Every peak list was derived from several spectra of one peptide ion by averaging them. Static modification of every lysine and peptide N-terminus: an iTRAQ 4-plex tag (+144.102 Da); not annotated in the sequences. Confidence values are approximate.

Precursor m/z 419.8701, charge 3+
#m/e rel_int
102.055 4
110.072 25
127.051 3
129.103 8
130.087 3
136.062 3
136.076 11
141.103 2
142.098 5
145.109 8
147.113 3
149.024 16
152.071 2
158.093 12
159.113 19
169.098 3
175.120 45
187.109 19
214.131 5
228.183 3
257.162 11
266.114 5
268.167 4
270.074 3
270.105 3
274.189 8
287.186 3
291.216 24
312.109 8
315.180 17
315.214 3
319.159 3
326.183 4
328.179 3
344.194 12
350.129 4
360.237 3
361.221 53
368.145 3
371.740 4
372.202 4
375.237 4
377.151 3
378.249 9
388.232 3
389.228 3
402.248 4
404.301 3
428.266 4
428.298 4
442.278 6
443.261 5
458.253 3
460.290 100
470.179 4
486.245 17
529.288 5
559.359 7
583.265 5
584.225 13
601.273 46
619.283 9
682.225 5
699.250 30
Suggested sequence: S(ph)TGNDVVSVR (probable, 95%)
Calculated monoisotopic mass: 1256.5884 Da
Explained peaks:
m/z 145.109: cleaved tag
m/z 158.093: y1-NH3
m/z 159.113: int VS-CO
m/z 169.098: int VS-H2O
m/z 175.120: y1
m/z 187.109: int VS
m/z 257.162: y2-NH3
m/z 274.189: y2
m/z 312.109: b1
m/z 315.180: b2-H3PO4
m/z 344.194: y3-NH3
m/z 361.221: y3
m/z 372.202: b3-H3PO4
m/z 442.278: y4-H2O
m/z 443.261: y4-NH3
m/z 460.290: y4
m/z 470.179: b3
m/z 486.245: b4-H3PO4
m/z 559.359: y5
m/z 584.225: b4
m/z 601.273: b5-H3PO4
m/z 682.225: b5-NH3
m/z 699.250: b5

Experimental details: Source species: Plasmodium falciparum. Fragmentation used: HCD.